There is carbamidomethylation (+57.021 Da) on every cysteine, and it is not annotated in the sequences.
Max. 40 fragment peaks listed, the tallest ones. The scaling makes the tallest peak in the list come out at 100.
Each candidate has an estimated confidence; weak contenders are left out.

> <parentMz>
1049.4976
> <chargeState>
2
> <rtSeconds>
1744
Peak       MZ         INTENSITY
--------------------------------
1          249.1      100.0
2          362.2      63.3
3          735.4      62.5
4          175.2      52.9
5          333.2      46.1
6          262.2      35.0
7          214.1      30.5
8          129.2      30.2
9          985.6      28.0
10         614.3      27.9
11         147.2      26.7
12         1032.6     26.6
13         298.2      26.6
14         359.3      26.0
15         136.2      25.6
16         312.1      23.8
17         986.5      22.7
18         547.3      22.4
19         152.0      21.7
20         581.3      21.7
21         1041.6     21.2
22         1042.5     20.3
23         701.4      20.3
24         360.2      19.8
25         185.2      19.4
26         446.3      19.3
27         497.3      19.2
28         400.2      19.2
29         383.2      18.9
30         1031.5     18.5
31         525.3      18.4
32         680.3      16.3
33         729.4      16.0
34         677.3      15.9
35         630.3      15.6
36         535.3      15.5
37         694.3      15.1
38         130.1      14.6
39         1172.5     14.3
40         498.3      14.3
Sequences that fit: {"TM(ox)IYVTHDQVEAM(ox)TLADK": 0.99}
Elemental formula: C89H144N22O32S2
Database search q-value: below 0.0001
Neutral mass: 2096.981 Da
Ions assigned:
129.2  y1-18
136.2  imm Y
147.2  y1
249.1  b2
262.2  y2
333.2  y3
362.2  b3
446.3  y4
497.3  a4 or y9^2+
525.3  b4
547.3  y5
677.3  y6-17
694.3  y6

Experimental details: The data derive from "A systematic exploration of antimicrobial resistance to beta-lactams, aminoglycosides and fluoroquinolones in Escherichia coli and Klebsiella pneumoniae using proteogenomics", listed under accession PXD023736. The material is from Escherichia coli. The sample: material: cell pellet; medium: Mueller-Hinton II broth; time: overnight culture. Digestion: trypsin. Data were collected with HCD fragmentation on Orbitrap Fusion Lumos. Fragment masses are of low resolution, good to about 0.5 m/z.